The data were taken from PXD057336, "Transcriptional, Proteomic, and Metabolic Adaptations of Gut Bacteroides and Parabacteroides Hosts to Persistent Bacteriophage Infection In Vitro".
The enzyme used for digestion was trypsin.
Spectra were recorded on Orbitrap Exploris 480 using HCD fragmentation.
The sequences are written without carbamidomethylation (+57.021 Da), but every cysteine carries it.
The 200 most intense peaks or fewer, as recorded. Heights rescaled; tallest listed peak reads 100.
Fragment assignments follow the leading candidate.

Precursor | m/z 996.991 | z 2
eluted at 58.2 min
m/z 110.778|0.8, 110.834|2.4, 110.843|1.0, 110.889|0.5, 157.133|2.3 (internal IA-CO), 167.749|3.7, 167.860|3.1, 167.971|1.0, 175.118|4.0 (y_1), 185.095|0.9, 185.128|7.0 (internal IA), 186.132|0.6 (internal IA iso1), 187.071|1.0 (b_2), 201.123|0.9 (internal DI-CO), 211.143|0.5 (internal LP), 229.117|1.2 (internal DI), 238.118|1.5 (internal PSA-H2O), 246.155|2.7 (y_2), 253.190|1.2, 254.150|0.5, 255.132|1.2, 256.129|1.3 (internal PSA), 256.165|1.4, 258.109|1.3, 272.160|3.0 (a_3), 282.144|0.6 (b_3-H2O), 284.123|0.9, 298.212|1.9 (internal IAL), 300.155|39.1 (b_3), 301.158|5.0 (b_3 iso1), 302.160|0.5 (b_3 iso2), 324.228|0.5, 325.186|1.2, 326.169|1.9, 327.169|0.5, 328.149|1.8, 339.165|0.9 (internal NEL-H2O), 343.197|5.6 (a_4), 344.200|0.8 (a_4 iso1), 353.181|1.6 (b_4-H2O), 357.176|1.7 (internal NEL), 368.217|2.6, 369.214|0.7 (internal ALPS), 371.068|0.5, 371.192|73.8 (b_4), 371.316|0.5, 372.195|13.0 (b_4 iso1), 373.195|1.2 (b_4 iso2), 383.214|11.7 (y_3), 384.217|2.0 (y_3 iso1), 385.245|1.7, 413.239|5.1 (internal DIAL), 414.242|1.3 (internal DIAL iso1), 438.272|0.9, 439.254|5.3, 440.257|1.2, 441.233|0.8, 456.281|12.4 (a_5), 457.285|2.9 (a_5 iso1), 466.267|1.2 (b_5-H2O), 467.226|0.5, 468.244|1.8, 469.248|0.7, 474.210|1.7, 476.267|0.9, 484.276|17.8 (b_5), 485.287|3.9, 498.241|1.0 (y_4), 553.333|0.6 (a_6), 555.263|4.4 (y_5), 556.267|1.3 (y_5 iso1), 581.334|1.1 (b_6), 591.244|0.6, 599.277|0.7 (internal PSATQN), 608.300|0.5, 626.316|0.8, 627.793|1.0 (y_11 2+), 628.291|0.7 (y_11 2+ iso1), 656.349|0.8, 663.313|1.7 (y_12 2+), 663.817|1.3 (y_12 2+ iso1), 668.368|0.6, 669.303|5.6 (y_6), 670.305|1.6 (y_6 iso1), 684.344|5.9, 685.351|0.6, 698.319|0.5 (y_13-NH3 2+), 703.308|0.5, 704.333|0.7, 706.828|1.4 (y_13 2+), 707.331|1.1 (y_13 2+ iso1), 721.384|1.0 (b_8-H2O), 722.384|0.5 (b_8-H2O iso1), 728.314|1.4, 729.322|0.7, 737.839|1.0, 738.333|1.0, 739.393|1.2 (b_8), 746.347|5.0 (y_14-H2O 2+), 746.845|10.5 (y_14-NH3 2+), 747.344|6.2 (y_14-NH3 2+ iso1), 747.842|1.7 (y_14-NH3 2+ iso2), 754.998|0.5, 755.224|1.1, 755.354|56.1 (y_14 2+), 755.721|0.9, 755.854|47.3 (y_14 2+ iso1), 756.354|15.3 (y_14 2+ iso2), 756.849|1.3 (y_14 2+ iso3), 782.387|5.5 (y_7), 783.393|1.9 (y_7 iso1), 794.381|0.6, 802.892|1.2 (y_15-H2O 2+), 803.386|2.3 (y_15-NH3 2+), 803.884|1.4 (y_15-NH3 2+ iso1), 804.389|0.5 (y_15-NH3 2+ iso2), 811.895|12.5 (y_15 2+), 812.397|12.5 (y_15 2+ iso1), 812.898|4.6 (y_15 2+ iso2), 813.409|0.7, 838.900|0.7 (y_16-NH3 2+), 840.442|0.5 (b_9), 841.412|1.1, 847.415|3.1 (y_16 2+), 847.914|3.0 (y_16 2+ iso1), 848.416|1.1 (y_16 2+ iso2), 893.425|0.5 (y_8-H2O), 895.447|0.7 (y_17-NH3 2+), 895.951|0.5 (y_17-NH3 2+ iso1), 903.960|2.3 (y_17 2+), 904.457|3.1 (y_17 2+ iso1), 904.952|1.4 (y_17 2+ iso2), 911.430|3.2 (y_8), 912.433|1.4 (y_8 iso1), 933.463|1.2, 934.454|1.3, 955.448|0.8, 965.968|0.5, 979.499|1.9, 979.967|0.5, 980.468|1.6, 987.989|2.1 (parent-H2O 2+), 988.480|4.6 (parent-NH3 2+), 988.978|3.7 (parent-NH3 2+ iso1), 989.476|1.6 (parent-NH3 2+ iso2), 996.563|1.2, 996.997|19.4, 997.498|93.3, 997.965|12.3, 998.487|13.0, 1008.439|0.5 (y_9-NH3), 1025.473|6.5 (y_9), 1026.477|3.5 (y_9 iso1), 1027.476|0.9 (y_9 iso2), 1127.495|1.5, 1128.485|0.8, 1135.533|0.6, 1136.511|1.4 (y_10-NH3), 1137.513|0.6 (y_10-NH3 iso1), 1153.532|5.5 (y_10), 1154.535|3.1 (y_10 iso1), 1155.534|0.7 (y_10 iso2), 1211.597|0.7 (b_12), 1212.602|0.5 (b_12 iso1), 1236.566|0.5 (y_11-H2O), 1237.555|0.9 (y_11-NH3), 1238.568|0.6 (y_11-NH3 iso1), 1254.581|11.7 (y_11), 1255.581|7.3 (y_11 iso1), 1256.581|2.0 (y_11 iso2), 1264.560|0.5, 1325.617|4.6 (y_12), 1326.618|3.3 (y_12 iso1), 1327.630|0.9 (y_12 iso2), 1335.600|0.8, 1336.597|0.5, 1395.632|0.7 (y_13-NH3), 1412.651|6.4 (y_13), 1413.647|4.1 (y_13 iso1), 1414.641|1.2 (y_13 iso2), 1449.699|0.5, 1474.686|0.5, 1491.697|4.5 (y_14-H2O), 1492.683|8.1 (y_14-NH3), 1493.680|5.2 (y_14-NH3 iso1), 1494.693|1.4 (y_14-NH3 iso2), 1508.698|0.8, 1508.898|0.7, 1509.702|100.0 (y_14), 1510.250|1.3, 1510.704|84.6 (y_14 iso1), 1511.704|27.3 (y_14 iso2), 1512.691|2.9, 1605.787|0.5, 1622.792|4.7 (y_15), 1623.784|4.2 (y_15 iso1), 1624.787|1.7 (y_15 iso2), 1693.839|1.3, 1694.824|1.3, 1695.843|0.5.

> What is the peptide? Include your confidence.
ADIALPSATQNELNGDHAR
Match confidence: 0.99

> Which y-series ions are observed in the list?
y1, y2, y3, y4, y5, y6, y7, y8, y9, y10, y11, y12, y13, y14, y15, y16 and y17.

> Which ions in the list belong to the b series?
b2, b3, b4, b5, b6, b8, b9 and b12.

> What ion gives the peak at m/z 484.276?
It is b_5 at m/z 484.276: the first 5 residues (ADIAL), charge 1+.